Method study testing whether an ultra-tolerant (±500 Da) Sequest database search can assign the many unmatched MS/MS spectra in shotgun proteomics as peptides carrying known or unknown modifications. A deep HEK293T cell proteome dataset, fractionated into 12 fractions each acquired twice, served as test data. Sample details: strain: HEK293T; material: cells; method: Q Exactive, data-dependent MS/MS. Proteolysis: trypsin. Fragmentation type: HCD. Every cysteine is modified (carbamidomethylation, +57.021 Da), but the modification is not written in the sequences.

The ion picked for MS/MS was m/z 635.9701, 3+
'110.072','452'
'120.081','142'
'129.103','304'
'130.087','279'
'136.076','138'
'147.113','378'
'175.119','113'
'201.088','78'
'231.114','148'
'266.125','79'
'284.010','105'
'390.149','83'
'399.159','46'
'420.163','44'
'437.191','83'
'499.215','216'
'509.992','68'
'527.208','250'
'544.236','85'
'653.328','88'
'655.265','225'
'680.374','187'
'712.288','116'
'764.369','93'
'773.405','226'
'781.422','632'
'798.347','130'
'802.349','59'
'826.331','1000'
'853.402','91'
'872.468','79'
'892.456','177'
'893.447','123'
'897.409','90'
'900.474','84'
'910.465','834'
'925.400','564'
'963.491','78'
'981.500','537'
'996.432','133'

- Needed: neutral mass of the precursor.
  The expression (m/z − 1.00728) × 3 evaluates to 1904.888 Da.

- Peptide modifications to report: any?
  Yes. Modification entry: cyclisation to pyroglutamate on the N-terminus.

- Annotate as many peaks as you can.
  H immonium = 110.072, F immonium = 120.081, y(1)-H2O = 129.103, y(1)-NH3 = 130.087, y(1) = 147.113, internal AE = 201.088, a(2) = 231.114, internal HQ = 266.125, b(3) = 390.149, internal HQGN = 437.191, a(4) = 499.215, b(4) = 527.208, internal FMHQ = 544.236, b(5) = 655.265, y(5) = 680.374, b(6) = 712.288, y(6) = 781.422, b(7) = 826.331, y(7)-H2O = 892.456, a(8) = 897.409, y(7) = 910.465, b(8) = 925.400, y(8)-H2O = 963.491, y(8) = 981.500, b(9) = 996.432

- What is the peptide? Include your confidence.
  (-17.03)-QFMHQGNVAETTRFEK - almost certain

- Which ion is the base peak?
  Ion b(7) is the peak at m/z 826.331: the first 7 residues (QFMHQGN), charge 1+.

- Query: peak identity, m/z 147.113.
  The ion y(1) accounts for m/z 147.113: the last residue (K), charge 1+.